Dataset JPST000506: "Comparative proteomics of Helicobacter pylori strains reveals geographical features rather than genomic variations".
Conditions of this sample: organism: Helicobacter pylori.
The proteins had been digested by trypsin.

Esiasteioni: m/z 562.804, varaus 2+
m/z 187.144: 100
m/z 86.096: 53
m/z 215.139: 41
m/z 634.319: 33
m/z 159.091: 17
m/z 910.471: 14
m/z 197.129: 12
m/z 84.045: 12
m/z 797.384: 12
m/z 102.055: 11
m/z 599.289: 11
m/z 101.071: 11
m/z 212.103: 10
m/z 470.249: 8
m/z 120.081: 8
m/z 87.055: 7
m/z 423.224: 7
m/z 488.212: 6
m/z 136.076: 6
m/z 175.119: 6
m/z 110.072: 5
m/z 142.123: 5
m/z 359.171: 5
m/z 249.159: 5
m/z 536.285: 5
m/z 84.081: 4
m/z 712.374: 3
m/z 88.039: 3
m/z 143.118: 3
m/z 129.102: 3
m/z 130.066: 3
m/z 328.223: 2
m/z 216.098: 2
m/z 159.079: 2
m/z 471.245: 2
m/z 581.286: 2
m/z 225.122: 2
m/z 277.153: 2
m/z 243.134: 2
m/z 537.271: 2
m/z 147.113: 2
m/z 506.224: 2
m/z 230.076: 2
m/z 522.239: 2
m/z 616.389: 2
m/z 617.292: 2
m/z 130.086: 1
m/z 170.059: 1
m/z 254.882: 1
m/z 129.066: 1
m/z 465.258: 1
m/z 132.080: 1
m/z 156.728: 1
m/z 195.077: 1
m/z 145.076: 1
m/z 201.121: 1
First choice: TIIYPNFEK
Confidence: 99%
Formula: C54H81N11O15
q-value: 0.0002
Protein: Iron-sulfur cluster carrier protein (mrp, O24999)
Species: Helicobacter pylori
Observed mass: 1123.593 Da
Labelled peaks:
a2+ 187.144
immonium L/I 86.096
b2+ 215.139
y5+ 634.319
y7+ 910.471
b2-H2O+ 197.129
immonium E-H2O 84.045
y6+ 797.384
immonium E 102.055
internal PN 212.103
immonium F 120.081
immonium N 87.055
y3+ 423.224
internal PNFE 488.212
immonium Y 136.076
internal PNF 359.171
internal IY-CO 249.159
immonium K-NH3 84.081
y1-H2O+ 129.102
b3+ 328.223
internal IY 277.153
y4+ 537.271
y1+ 147.113
internal YPNF 522.239
y5-NH3+ 617.292
y1-NH3+ 130.086